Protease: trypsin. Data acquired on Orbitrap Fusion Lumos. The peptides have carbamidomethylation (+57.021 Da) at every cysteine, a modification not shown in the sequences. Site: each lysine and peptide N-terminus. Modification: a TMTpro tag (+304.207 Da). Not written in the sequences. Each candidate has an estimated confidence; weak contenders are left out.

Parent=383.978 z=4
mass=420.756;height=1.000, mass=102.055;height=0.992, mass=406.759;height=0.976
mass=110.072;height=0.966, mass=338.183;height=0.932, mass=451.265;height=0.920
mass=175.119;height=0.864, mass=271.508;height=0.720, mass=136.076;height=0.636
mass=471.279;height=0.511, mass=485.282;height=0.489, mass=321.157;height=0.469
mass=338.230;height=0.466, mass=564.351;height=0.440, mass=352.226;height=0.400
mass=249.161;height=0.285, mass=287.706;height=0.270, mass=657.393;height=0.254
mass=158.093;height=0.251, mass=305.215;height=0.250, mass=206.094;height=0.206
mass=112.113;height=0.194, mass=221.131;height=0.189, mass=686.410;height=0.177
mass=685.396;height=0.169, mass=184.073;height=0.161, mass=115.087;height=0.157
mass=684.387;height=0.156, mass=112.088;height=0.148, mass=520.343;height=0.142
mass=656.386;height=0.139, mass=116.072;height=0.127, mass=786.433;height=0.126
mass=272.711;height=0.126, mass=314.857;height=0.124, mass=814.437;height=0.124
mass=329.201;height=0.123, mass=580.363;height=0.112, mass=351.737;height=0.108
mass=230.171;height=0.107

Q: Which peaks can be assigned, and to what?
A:
- 175.119: y1
- 338.183: y2
- 451.265: y3
- 564.351: y4
- 287.706: b2^2
- 352.226: b3^2
- 420.756: b4^2
- 485.282: b5^2
- 158.093: y1-17
- 321.157: y2-17
- 686.410: b3-17
- 102.055: imm(E)
- 110.072: imm(H)
- 112.088: imm(R-17)
- 136.076: imm(Y)
- 305.215: tag ion

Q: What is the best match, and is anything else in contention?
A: IREHELLYR
Assignment confidence: confident, 99%

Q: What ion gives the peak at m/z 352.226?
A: Peak at m/z 352.226, assigned b3^2: the first 3 residues (IRE), charge 2+.